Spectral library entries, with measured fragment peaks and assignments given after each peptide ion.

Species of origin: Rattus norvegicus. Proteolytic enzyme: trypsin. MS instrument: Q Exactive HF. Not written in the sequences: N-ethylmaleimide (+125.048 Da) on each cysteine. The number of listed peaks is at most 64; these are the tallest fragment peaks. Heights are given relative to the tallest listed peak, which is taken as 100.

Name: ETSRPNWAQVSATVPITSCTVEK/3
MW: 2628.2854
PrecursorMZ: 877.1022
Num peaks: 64
183.148 11 internal PI-CO
187.108 6 internal VS
197.129 6 internal VP
200.103 6 internal AQ
211.144 10 internal PI
228.134 6 internal QV
233.165 9
242.113 14
254.150 7
278.113 5
302.534 7
312.191 6 internal PIT
341.145 8
341.184 7
349.150 11
472.226 6
474.232 5 b4
476.271 5 y4
535.753 27 b9++
551.779 15 y9++
576.781 7 b10-NH3++
585.288 20 b10++
611.284 5
619.314 9
620.310 10
628.804 6 b11++
704.319 6 y5
705.845 10 b13-H2O++
710.319 7
718.386 7
751.408 6
791.362 12 y6
809.371 9
813.397 6
837.427 6
843.406 7 a7
844.864 7
845.944 22
853.389 12 b7-H2O
865.446 11
868.919 5
869.432 6 b16++
871.402 10 b7
892.402 20 y7
914.437 5
942.442 24 b8
956.428 8
994.496 6
1005.498 6 y8
1070.502 33 b9
1102.286 6
1102.543 100 y9
1107.596 5
1137.540 9
1169.565 15 b10
1201.598 10 y10
1302.645 9 y11
1327.623 5 b12
1410.662 11 b13-H2O
1460.748 5 y13
1461.715 6
1499.760 8 a14
1527.744 9 b14
1528.790 6
Certainty: 99%